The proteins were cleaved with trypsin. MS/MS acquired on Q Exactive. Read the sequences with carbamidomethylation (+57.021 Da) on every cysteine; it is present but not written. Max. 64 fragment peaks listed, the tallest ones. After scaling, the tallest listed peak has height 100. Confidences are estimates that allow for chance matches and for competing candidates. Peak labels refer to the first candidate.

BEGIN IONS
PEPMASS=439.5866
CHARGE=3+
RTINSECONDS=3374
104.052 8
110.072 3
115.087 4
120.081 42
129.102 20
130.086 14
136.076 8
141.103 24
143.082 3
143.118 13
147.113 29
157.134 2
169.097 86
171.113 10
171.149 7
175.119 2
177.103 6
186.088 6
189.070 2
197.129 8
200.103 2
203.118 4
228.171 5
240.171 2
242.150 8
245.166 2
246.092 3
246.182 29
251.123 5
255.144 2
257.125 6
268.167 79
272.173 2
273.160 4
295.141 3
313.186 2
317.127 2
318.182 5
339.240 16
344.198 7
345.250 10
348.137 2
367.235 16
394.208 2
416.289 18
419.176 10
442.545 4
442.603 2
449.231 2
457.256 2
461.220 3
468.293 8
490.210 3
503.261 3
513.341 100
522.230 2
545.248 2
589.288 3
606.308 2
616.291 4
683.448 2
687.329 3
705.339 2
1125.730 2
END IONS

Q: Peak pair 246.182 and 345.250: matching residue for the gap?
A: Gap 99.068: valine (V), residue mass 99.068.

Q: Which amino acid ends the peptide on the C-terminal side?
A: K (lysine).

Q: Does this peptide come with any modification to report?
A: No modifications to list.

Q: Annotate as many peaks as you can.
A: {"y1 +K": 147.11, "y2 +V": 246.18, "y3 +V": 345.25, "y4 +A": 416.29, "y5 +P": 513.34, "y7 +AV": 683.45, "b2 +LG": 171.11, "b3 +F": 318.18, "b8": 705.34, "y1-H2O": 129.10, "y1-NH3": 130.09, "y2-H2O": 228.17, "b7-H2O": 616.29, "b8-H2O": 687.33, "a2": 143.12, "int. AA-CO": 115.09, "int. PA-CO": 141.10, "int. AA": 143.08, "int. PA": 169.10, "int. GGA": 186.09, "int. MG": 189.07, "int. VP": 197.13, "int. GAA": 200.10, "int. AAV": 242.15, "int. MGG": 246.09, "int. GGAA": 257.13, "int. AVP": 268.17, "int. MGGA": 317.13, "int. VPAV": 367.24, "Imm-M": 104.05, "Imm-F": 120.08}

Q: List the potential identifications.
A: LGFMGGAAVPAVVK
Confidence in the match: 99%
Next best: none

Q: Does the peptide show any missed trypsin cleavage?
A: No missed sites.

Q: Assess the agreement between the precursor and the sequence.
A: The mass error is +4.4 ppm, as the calculated m/z is 439.5847.

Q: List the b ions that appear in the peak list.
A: b2, b3 and b8.